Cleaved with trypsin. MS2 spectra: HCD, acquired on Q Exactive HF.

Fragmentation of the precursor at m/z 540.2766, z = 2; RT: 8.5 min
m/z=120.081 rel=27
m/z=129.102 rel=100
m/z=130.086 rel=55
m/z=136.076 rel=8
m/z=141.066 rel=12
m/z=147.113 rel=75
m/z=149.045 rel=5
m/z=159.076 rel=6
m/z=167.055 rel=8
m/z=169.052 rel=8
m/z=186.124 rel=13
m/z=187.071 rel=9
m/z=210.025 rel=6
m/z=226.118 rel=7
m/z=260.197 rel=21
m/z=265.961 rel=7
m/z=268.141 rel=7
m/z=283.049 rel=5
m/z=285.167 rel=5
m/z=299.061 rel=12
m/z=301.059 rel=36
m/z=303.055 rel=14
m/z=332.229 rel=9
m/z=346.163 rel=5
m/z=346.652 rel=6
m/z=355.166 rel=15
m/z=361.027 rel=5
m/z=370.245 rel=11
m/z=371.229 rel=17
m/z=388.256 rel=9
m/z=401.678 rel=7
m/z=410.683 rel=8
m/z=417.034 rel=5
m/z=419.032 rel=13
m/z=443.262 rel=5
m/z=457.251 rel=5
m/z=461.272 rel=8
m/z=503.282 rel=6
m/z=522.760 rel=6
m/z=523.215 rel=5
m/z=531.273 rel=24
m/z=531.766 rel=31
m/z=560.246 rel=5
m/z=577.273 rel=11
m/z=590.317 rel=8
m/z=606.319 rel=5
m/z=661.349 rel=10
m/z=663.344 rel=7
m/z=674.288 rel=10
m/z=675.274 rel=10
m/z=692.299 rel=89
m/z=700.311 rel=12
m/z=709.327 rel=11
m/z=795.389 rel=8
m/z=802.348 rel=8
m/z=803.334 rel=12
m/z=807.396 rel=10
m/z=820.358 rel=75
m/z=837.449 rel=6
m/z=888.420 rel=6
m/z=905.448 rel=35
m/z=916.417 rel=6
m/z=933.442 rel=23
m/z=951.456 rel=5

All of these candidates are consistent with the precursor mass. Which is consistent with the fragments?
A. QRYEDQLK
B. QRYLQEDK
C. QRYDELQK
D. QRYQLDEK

A fits best.

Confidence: almost certain
Fragment assignments: y1-H2O at 129.102, y1-NH3 at 130.086, imm Y at 136.076, y1 at 147.113, y2 at 260.197, b2-NH3 at 268.141, b2 at 285.167, b5²⁺ at 346.652, y3-H2O at 370.245, y3-NH3 at 371.229, y3 at 388.256, b6-H2O²⁺ at 401.678, b6²⁺ at 410.683, y4 at 503.282, p-H2O²⁺ at 531.273, p-NH3²⁺ at 531.766, b4-NH3 at 560.246, b4 at 577.273, b5-H2O at 674.288, b5-NH3 at 675.274, b5 at 692.299, y6 at 795.389, b6-H2O at 802.348, b6-NH3 at 803.334, b6 at 820.358, a7 at 905.448, b7-NH3 at 916.417, b7 at 933.442